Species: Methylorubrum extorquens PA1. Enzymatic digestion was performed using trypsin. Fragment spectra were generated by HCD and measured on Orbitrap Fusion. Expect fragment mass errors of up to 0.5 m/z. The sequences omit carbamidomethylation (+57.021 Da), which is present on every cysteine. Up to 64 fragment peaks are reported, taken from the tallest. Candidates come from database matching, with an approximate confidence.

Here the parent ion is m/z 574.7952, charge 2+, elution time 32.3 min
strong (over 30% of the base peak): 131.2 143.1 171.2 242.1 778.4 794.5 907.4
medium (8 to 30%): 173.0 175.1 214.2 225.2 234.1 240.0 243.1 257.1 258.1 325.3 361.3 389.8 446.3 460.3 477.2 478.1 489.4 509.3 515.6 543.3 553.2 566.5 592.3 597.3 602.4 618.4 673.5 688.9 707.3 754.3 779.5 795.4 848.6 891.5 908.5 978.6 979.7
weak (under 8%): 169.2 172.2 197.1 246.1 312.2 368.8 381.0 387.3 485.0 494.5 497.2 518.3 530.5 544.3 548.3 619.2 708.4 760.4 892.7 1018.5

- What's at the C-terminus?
  K = lysine.

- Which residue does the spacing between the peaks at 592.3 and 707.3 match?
  The difference is 115.0, which corresponds to aspartate (D), residue mass 115.0.

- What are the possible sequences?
  LQLSDDSGVSK
Estimated confidence: almost certain
Runners-up: -

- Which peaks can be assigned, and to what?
  y9 (907.4), b2 (242.1), y8 (794.5), b2-NH3 (225.2), y9+i (908.5), y5 (477.2), y8+i (795.4), y7 (707.3), y6 (592.3), y2 (234.1), a2 (214.2), y10-NH3 (1018.5), y10^2 (518.3)

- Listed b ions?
  b2.

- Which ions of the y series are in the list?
  y2, y5, y6, y7, y8, y9 and y10.